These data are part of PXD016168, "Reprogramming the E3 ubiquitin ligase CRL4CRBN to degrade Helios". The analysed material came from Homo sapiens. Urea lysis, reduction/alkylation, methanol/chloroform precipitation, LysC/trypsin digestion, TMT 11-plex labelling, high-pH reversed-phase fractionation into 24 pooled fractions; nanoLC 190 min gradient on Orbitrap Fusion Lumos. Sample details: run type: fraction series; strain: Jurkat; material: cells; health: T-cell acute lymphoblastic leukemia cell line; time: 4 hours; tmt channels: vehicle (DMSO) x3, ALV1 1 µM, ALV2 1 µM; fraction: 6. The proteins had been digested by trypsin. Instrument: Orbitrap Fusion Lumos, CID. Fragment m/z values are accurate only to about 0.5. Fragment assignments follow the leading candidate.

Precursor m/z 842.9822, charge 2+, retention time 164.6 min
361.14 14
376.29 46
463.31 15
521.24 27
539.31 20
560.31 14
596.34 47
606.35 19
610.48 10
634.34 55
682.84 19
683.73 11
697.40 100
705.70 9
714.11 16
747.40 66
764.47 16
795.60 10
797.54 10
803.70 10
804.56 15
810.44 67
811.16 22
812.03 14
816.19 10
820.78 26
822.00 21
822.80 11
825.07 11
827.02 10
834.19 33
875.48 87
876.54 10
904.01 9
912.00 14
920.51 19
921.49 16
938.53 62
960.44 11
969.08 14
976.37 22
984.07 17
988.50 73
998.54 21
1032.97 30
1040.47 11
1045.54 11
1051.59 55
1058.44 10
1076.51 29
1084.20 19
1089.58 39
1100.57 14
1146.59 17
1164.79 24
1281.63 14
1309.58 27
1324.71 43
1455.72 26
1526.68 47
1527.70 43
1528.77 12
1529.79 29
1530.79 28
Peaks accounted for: 376.29 y1 +K(+229.16), 539.31 y2 +Y, 596.34 y3 +G, 697.40 y4 +T, 810.44 y5 +I, 938.53 y6 +Q, 1051.59 y7 +L, 1164.79 y8 +L, 1324.71 y9 +C(+57.02), 361.14 b1 +(+229.16)-M, 521.24 b2 +C(+57.02), 634.34 b3 +L, 747.40 b4 +L, 875.48 b5 +Q, 988.50 b6 +I, 1089.58 b7 +T, 1146.59 b8 +G, 1309.58 b9 +Y, 920.51 y6-H2O, 606.35 a3, 1281.63 a9, 834.19 parent-H2O²⁺, 876.54 b5 iso1
Leading candidate: (+229.16)-MC(+57.02)LLQITGYK(+229.16)
Probability correct: 99%
Close rivals: n/a
Calculated mass: 1683.9458 Da | Mass error: +2.4 ppm | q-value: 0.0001 | Precursor neutral mass: 1683.950 Da